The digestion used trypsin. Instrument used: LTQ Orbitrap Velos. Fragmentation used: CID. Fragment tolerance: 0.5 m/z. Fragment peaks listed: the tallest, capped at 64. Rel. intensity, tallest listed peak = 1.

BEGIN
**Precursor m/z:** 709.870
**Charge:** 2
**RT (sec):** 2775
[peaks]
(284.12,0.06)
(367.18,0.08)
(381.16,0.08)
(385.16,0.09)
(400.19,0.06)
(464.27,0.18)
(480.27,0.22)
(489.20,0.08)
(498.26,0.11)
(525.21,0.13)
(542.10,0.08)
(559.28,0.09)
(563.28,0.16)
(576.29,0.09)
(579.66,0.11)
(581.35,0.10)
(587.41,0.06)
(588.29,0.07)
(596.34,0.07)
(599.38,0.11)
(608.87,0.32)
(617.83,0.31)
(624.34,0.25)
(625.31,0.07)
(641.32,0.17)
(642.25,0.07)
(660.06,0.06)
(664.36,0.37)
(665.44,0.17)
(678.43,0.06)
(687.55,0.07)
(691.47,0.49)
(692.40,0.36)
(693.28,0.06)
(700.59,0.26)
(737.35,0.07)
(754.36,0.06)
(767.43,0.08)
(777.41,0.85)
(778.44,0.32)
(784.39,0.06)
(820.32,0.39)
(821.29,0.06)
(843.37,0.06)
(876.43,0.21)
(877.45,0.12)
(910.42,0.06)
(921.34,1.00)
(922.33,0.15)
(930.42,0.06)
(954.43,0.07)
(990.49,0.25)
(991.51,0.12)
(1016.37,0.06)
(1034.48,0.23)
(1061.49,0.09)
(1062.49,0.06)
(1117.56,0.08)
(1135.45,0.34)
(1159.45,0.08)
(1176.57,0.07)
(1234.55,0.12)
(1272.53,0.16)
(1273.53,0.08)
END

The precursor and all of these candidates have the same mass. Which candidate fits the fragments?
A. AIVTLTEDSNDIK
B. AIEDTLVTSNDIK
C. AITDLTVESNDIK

A
For the b and y ions, the match counts are 17 for A, 9 for B and 8 for C.

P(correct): 99%
Annotated peaks:
b3 284.12
b4-18 367.18
b4 385.16
b5-18 480.27
y4 489.20
b5 498.26
y5-17 or y10-18^2+ 559.28
y5 576.29
b6-18 581.35
b6 599.38
y11-18^2+ 608.87
y11^2+ 617.83
y6 691.47
y7 820.32
y7 13C 821.29
b8 843.37
y8 921.34
y8 13C 922.33
b9 930.42
y9-18 1016.37
y9 1034.48
y10-18 1117.56
y10 1135.45
b11 1159.45
y11 1234.55
b12 1272.53
b12 13C 1273.53